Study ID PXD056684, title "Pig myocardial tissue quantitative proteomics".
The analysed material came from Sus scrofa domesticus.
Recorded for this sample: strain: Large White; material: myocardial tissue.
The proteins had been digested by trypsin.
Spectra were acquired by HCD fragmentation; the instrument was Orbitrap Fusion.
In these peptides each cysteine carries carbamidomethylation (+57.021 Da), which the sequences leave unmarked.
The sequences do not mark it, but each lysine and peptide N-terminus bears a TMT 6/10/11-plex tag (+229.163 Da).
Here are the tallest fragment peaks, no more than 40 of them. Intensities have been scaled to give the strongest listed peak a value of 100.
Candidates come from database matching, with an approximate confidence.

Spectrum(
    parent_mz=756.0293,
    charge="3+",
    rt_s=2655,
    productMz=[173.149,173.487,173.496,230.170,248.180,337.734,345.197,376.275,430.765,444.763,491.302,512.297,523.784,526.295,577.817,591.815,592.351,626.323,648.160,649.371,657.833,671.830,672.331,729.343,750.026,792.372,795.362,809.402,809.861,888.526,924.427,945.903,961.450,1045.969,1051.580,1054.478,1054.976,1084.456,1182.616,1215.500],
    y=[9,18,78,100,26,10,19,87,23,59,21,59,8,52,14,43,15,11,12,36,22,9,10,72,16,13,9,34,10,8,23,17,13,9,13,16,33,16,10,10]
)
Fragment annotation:
mz,ion
230.17,whole tag
345.20,b1
376.28,y1
444.76,b4^2
491.30,y2
526.30,b5^2
591.82,b6^2
592.35,y3
649.37,y4
671.83,b7^2
672.33,b7^2+i
729.34,b8^2
750.03,precursor-H2O^3
792.37,y5-NH3
809.40,y5
888.53,b4
924.43,y6
945.90,b12^2
961.45,y12^2
1051.58,b5
1084.46,y7
1182.62,b6
1215.50,y8
Proposed peptides: {"DKGEYMCDCGTDK": "99%"}
Formula: C85[13C]12H155N20[15N]3O32S3
Theoretical neutral mass: 2265.0684 Da
Mass error: -1.0 ppm
Bonds covered: 10 of 12
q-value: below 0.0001
Neutral mass: 2265.066 Da